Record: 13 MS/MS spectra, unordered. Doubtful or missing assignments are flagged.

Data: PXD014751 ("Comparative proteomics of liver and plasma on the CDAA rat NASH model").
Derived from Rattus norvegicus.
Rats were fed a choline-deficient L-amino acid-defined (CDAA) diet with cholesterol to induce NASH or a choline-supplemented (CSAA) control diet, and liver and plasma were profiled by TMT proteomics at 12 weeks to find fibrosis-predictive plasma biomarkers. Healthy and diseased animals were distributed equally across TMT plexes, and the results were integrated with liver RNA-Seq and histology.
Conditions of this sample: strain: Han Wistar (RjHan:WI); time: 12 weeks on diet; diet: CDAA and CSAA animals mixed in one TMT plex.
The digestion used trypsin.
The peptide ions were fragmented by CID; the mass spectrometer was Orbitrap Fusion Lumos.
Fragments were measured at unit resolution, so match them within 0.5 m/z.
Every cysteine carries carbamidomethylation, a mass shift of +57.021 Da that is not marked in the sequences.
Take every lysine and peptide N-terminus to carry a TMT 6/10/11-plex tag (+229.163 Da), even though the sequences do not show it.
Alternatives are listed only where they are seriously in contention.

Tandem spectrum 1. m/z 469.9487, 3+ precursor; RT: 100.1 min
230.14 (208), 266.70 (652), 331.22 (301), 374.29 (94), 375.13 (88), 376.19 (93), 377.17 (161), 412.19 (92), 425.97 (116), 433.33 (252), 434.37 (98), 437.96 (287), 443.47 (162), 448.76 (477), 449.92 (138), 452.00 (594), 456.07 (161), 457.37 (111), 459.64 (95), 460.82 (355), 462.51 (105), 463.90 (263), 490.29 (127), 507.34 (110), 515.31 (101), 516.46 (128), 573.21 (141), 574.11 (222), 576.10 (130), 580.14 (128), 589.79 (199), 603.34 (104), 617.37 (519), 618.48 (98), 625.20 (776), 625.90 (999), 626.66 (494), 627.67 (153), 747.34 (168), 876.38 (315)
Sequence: FLEEAGKR
Conf.: 70%
Alternatives: other [30%]
Peak assignments:
230.14 208 unassigned
266.70 652 y2²⁺
331.22 301 y4²⁺
374.29 94 unassigned
375.13 88 unassigned
376.19 93 unassigned
377.17 161 b1
412.19 92 unassigned
425.97 116 unassigned
433.33 252 unassigned
434.37 98 unassigned
437.96 287 unassigned
443.47 162 unassigned
448.76 477 unassigned
449.92 138 unassigned
452.00 594 unassigned
456.07 161 unassigned
457.37 111 unassigned
459.64 95 y6²⁺
460.82 355 unassigned
462.51 105 unassigned
463.90 263 precursor-H2O³⁺
490.29 127 b2
507.34 110 unassigned
515.31 101 y2-NH3
516.46 128 y7²⁺
573.21 141 unassigned
574.11 222 unassigned
576.10 130 unassigned
580.14 128 unassigned
589.79 199 unassigned
603.34 104 unassigned
617.37 519 b7²⁺
618.48 98 unassigned
625.20 776 unassigned
625.90 999 unassigned
626.66 494 unassigned
627.67 153 unassigned
747.34 168 unassigned
876.38 315 b6

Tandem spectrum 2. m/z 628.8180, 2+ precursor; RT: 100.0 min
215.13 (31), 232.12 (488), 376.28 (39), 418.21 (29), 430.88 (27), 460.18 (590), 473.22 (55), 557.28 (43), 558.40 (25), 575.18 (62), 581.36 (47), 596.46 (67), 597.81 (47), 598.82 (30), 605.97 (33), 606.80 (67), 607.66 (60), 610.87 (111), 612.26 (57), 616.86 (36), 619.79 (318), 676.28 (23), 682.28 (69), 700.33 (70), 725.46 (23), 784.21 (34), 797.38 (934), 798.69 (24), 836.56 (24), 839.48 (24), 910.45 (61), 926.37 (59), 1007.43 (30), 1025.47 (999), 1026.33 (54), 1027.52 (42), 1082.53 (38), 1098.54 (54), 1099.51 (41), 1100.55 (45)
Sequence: not identified

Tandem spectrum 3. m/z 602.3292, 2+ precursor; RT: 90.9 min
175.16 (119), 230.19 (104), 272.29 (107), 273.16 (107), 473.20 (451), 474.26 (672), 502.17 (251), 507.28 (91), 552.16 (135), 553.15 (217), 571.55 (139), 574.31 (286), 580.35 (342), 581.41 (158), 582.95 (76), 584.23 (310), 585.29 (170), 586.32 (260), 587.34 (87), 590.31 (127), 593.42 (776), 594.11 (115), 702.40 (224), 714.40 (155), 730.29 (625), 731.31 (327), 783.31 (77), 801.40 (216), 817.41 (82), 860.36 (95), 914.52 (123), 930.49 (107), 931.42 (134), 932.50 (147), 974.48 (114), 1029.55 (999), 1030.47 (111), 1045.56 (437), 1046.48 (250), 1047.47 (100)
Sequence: NEIQSIDR
Conf.: 95%
Order not shown by the fragments: none
Peak assignments:
175.16 119 y1
230.19 104 unassigned
272.29 107 unassigned
273.16 107 y2-NH3
473.20 451 b2
474.26 672 unassigned
502.17 251 unassigned
507.28 91 unassigned
552.16 135 unassigned
553.15 217 unassigned
571.55 139 unassigned
574.31 286 unassigned
580.35 342 unassigned
581.41 158 unassigned
582.95 76 unassigned
584.23 310 unassigned
585.29 170 unassigned
586.32 260 b3
587.34 87 b3 isotope
590.31 127 unassigned
593.42 776 precursor-H2O²⁺
594.11 115 unassigned
702.40 224 unassigned
714.40 155 b4
730.29 625 unassigned
731.31 327 unassigned
783.31 77 b5-H2O
801.40 216 b5
817.41 82 unassigned
860.36 95 y7
914.52 123 b6
930.49 107 unassigned
931.42 134 unassigned
932.50 147 unassigned
974.48 114 unassigned
1029.55 999 b7
1030.47 111 b7 isotope
1045.56 437 unassigned
1046.48 250 unassigned
1047.47 100 unassigned

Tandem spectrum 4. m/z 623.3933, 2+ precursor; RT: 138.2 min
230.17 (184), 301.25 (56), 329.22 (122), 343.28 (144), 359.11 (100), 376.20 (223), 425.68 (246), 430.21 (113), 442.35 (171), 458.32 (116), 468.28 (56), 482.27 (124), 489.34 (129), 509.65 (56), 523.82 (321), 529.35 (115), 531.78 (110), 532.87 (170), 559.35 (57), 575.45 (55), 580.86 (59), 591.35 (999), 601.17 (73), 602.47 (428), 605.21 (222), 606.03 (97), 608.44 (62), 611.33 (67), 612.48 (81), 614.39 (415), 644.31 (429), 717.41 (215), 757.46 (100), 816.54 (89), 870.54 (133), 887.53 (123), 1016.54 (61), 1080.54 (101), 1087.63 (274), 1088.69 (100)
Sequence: EAVDILK
Conf.: 80%
Alternatives: EAVDLLK [15%]
I/L variants: identical fragment masses.
Peak assignments (first sequence):
230.17 184 unassigned
301.25 56 unassigned
329.22 122 unassigned
343.28 144 unassigned
359.11 100 b1
376.20 223 y1
425.68 246 unassigned
430.21 113 b2
442.35 171 unassigned
458.32 116 unassigned
468.28 56 unassigned
482.27 124 unassigned
489.34 129 y2
509.65 56 unassigned
523.82 321 unassigned
529.35 115 b3
531.78 110 unassigned
532.87 170 unassigned
559.35 57 unassigned
575.45 55 unassigned
580.86 59 unassigned
591.35 999 unassigned
601.17 73 unassigned
602.47 428 y3
605.21 222 unassigned
606.03 97 unassigned
608.44 62 unassigned
611.33 67 unassigned
612.48 81 unassigned
614.39 415 precursor-H2O²⁺
644.31 429 b4
717.41 215 y4
757.46 100 b5
816.54 89 y5
870.54 133 b6 or y6-NH3
887.53 123 y6
1016.54 61 unassigned
1080.54 101 unassigned
1087.63 274 unassigned
1088.69 100 unassigned

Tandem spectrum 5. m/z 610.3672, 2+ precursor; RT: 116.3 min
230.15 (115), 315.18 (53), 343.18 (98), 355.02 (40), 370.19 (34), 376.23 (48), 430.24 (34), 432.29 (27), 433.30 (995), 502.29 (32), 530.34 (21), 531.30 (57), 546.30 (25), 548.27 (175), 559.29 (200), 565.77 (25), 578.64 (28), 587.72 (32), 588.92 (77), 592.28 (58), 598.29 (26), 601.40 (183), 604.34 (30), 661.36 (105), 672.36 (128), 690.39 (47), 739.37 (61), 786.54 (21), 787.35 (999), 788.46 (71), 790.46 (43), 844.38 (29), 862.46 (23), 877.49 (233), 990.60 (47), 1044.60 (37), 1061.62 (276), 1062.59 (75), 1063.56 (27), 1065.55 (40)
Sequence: SLEIDGK
Conf.: 80%
Alternatives: other [20%]
Peak assignments:
230.15 115 unassigned
315.18 53 unassigned
343.18 98 unassigned
355.02 40 unassigned
370.19 34 unassigned
376.23 48 y1
430.24 34 b2
432.29 27 unassigned
433.30 995 y2
502.29 32 unassigned
530.34 21 y3-H2O
531.30 57 unassigned
546.30 25 unassigned
548.27 175 y3
559.29 200 b3
565.77 25 unassigned
578.64 28 unassigned
587.72 32 unassigned
588.92 77 unassigned
592.28 58 unassigned
598.29 26 unassigned
601.40 183 precursor-H2O²⁺
604.34 30 unassigned
661.36 105 y4
672.36 128 b4
690.39 47 unassigned
739.37 61 unassigned
786.54 21 unassigned
787.35 999 b5
788.46 71 b5 isotope
790.46 43 y5
844.38 29 b6
862.46 23 unassigned
877.49 233 unassigned
990.60 47 unassigned
1044.60 37 unassigned
1061.62 276 unassigned
1062.59 75 unassigned
1063.56 27 unassigned
1065.55 40 unassigned

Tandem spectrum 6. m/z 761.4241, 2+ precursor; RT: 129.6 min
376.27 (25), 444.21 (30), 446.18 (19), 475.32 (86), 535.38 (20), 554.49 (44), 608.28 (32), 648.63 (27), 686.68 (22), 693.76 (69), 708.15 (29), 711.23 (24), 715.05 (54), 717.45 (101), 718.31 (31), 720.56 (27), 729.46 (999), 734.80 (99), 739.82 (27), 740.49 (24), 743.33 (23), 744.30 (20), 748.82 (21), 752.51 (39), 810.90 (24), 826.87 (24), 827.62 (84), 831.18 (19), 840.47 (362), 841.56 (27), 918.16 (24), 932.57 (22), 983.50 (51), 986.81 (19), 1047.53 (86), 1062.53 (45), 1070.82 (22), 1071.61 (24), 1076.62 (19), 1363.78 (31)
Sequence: IM(ox)QWQDVK
Conf.: 30%
Alternatives: other [70%]
Peak assignments:
376.27 25 y1
444.21 30 unassigned
446.18 19 unassigned
475.32 86 y2
535.38 20 unassigned
554.49 44 unassigned
608.28 32 unassigned
648.63 27 unassigned
686.68 22 unassigned
693.76 69 unassigned
708.15 29 unassigned
711.23 24 unassigned
715.05 54 unassigned
717.45 101 unassigned
718.31 31 unassigned
720.56 27 unassigned
729.46 999 unassigned
734.80 99 unassigned
739.82 27 unassigned
740.49 24 unassigned
743.33 23 unassigned
744.30 20 unassigned
748.82 21 unassigned
752.51 39 precursor-H2O²⁺
810.90 24 unassigned
826.87 24 unassigned
827.62 84 unassigned
831.18 19 unassigned
840.47 362 unassigned
841.56 27 unassigned
918.16 24 unassigned
932.57 22 b5
983.50 51 unassigned
986.81 19 unassigned
1047.53 86 b6
1062.53 45 unassigned
1070.82 22 unassigned
1071.61 24 unassigned
1076.62 19 unassigned
1363.78 31 unassigned

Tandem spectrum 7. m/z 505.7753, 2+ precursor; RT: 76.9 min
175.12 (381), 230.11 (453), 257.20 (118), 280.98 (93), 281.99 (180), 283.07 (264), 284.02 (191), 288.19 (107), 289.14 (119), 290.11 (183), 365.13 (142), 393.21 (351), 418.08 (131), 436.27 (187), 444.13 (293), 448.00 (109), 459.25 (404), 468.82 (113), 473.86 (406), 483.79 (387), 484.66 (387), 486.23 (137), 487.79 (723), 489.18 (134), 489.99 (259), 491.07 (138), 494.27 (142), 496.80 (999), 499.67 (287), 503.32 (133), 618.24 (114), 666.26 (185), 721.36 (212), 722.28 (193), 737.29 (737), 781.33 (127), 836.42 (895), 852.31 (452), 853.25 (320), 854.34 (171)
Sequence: YDTGAVR
Conf.: 80%
Alternatives: other [20%]
Peak assignments:
175.12 381 y1
230.11 453 unassigned
257.20 118 y2-NH3
280.98 93 unassigned
281.99 180 unassigned
283.07 264 unassigned
284.02 191 unassigned
288.19 107 unassigned
289.14 119 unassigned
290.11 183 unassigned
365.13 142 a1
393.21 351 b1
418.08 131 unassigned
436.27 187 unassigned
444.13 293 unassigned
448.00 109 unassigned
459.25 404 unassigned
468.82 113 unassigned
473.86 406 unassigned
483.79 387 unassigned
484.66 387 unassigned
486.23 137 y5-NH3
487.79 723 unassigned
489.18 134 unassigned
489.99 259 unassigned
491.07 138 unassigned
494.27 142 unassigned
496.80 999 precursor-H2O²⁺
499.67 287 unassigned
503.32 133 y5
618.24 114 y6
666.26 185 b4
721.36 212 unassigned
722.28 193 unassigned
737.29 737 b5
781.33 127 unassigned
836.42 895 b6
852.31 452 unassigned
853.25 320 unassigned
854.34 171 unassigned

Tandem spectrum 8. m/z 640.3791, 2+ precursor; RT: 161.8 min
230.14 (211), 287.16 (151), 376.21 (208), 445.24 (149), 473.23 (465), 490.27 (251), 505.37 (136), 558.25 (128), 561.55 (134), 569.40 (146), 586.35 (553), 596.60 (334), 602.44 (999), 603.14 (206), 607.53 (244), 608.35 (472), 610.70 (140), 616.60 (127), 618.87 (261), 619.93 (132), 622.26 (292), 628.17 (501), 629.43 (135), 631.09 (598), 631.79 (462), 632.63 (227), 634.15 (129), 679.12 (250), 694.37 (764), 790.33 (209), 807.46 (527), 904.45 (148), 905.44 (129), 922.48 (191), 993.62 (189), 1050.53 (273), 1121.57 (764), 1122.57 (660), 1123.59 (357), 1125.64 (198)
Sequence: no confident match

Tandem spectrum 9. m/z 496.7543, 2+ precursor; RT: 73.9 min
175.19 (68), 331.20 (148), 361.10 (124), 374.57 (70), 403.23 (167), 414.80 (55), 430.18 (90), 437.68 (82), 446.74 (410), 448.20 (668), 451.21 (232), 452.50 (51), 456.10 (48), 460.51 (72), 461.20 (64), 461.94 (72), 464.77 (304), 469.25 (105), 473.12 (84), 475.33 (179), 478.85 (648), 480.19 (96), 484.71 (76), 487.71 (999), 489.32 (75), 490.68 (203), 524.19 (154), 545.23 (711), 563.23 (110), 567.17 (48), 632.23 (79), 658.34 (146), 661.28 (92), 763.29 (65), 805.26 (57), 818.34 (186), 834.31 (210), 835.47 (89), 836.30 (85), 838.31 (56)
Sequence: no reliable match

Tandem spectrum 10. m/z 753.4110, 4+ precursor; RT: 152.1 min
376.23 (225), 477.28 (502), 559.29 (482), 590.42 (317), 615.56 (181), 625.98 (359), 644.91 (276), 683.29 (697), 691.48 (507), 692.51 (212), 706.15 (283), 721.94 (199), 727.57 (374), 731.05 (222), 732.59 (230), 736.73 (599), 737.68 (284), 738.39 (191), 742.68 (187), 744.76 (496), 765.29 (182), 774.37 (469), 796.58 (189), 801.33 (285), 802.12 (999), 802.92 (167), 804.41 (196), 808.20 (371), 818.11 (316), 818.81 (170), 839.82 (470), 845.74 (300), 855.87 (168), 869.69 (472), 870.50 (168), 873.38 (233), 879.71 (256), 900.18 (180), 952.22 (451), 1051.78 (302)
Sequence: LTDKTVIGCSGFHGDCLTLTK
Conf.: 95%
Order not shown by the fragments: L1-D3, K4-I7, G8-F12
Peak assignments:
376.23 225 y1
477.28 502 y2
559.29 482 b3
590.42 317 y3
615.56 181 b7²⁺
625.98 359 b13³⁺
644.91 276 b14³⁺
683.29 697 b15³⁺
691.48 507 y4
692.51 212 y4 isotope
706.15 283 unassigned
721.94 199 unassigned
727.57 374 unassigned
731.05 222 unassigned
732.59 230 unassigned
736.73 599 b16³⁺
737.68 284 unassigned
738.39 191 unassigned
742.68 187 unassigned
744.76 496 unassigned
765.29 182 unassigned
774.37 469 unassigned
796.58 189 unassigned
801.33 285 unassigned
802.12 999 unassigned
802.92 167 unassigned
804.41 196 y5
808.20 371 unassigned
818.11 316 y18³⁺
818.81 170 unassigned
839.82 470 unassigned
845.74 300 b19³⁺
855.87 168 unassigned
869.69 472 b12²⁺
870.50 168 unassigned
873.38 233 unassigned
879.71 256 unassigned
900.18 180 unassigned
952.22 451 unassigned
1051.78 302 unassigned

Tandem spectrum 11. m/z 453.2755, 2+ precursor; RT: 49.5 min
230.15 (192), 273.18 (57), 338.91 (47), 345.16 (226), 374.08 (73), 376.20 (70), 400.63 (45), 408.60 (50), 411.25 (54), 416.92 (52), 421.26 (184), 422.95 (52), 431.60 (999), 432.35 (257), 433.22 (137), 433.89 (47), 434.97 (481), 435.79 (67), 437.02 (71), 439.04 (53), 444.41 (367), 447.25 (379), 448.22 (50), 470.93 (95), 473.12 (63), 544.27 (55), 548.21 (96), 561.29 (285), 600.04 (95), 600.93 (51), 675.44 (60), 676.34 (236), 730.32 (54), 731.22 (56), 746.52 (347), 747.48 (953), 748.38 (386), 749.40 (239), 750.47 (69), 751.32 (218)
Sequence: none found

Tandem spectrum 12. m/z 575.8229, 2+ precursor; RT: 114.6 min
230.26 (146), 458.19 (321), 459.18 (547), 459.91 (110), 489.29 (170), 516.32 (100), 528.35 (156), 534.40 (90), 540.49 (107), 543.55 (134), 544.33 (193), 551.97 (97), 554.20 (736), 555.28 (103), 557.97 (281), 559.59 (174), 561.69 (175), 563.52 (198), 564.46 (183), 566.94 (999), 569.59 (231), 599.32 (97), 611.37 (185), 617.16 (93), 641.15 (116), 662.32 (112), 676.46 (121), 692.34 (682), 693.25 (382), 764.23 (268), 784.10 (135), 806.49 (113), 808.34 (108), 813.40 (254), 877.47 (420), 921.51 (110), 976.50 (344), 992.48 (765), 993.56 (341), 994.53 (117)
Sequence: NDGTFLVR
Conf.: 85%
Alternatives: other [15%]
Order not shown by the fragments: N1-D2, G3-T4
Peak assignments:
230.26 146 unassigned
458.19 321 unassigned
459.18 547 b2
459.91 110 unassigned
489.29 170 unassigned
516.32 100 b3 or y4-H2O
528.35 156 unassigned
534.40 90 y4
540.49 107 unassigned
543.55 134 unassigned
544.33 193 unassigned
551.97 97 unassigned
554.20 736 unassigned
555.28 103 unassigned
557.97 281 unassigned
559.59 174 unassigned
561.69 175 unassigned
563.52 198 unassigned
564.46 183 unassigned
566.94 999 precursor-H2O²⁺
569.59 231 unassigned
599.32 97 b4-H2O
611.37 185 unassigned
617.16 93 b4
641.15 116 unassigned
662.32 112 unassigned
676.46 121 unassigned
692.34 682 y6
693.25 382 y6 isotope
764.23 268 b5
784.10 135 unassigned
806.49 113 unassigned
808.34 108 unassigned
813.40 254 unassigned
877.47 420 b6
921.51 110 unassigned
976.50 344 b7
992.48 765 unassigned
993.56 341 unassigned
994.53 117 unassigned

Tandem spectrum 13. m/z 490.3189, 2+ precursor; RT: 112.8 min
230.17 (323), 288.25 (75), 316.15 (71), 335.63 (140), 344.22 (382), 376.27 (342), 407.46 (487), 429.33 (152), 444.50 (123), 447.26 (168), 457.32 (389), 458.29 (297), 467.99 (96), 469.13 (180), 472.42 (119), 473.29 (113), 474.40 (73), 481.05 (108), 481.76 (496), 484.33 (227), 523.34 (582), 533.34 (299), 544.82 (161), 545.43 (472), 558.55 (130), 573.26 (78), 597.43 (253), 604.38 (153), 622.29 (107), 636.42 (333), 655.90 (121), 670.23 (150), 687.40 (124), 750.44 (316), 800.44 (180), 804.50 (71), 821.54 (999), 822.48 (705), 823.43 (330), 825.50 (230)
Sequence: unidentified